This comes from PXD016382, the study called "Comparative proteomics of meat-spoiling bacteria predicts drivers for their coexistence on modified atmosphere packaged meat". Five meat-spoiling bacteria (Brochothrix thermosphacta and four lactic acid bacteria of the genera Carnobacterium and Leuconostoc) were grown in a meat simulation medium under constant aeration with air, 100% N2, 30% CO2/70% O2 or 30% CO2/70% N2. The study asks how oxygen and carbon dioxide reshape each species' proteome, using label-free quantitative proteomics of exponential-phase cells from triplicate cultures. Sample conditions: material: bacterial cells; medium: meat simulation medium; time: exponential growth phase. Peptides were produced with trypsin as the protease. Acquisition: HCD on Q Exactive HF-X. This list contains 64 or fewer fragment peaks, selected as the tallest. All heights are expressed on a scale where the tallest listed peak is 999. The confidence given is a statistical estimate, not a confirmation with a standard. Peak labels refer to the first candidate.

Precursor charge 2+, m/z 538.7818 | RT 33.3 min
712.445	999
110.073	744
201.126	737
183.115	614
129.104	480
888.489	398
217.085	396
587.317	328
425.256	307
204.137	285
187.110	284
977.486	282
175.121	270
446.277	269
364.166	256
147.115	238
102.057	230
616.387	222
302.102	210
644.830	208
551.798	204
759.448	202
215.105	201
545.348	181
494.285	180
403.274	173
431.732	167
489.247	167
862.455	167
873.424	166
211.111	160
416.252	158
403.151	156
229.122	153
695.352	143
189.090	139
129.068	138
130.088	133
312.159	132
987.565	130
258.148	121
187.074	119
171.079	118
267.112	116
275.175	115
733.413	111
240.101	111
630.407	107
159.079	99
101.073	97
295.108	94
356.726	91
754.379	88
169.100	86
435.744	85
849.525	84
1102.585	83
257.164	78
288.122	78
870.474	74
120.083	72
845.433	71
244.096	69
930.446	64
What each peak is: y1 +K 147.12; y2 +G 204.14; y6 733.41; y7 +E 862.46; y7++ 431.73; y8 +D 977.49; y8++ 489.25; b2 +VD 215.11; b7 873.42; b8 +G 930.45; y1-H2O 129.10; y1-NH3 130.09; y7-NH3 845.43; a2 187.11; immonium E 102.06
Possible peptides:
  VDEMRLEGK (secure, 99%)
Mods: none | Molecular formula: C44H77N13O16S | Matched intensity: 23% | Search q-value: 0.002 | Protein: N-acetyltransferase (CKN69_00025, A0A2R7ZX64) | Species: Carnobacterium divergens | Observed mass: 1075.549 Da | Peptide ends: one end was not made by the enzyme